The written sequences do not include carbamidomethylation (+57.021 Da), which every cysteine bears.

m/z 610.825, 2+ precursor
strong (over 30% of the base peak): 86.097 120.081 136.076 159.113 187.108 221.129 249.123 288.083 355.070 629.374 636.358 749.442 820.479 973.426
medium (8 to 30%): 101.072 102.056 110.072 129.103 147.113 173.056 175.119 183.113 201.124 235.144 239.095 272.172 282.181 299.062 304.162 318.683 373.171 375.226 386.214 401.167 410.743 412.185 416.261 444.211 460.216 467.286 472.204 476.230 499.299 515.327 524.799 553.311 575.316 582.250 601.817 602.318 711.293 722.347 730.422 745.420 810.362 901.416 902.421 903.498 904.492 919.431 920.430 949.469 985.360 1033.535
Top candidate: N(deam)GDIALHLNPR (99%)
Monoisotopic mass: 1219.6309 Da; Intensity explained: 37%; Bonds covered: 10 of 10; Protein match: Galectin (WBGene00305056, A0A8R1V3Q0); Neutral mass: 1219.635 Da; Order taken from the database: none
Peak labels:
- 86.10: immonium L/I
- 110.07: immonium H
- 173.06: b2
- 175.12: y1
- 272.17: y2
- 288.08: b3
- 318.68: y5²⁺
- 373.17: a4
- 375.23: y6²⁺
- 386.21: y3
- 401.17: b4
- 410.74: y7²⁺
- 444.21: a5
- 467.29: y8²⁺
- 472.20: b5
- 499.30: y4
- 524.80: y9²⁺
- 553.31: y10²⁺
- 601.82: p-H2O²⁺
- 636.36: y5
- 722.35: b7
- 749.44: y6
- 820.48: y7
- 949.47: b9

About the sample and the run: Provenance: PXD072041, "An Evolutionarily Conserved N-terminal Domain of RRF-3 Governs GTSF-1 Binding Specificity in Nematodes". Species in the dataset: Caenorhabditis briggsae and Pristionchus pacificus. Sample conditions: material: whole animals (gravid adults); genotype: wild type; treatment: IgG control (rabbit IgG); time: adult; extract: immunoprecipitation. Proteins were digested with trypsin. Acquired on Q Exactive Plus with HCD.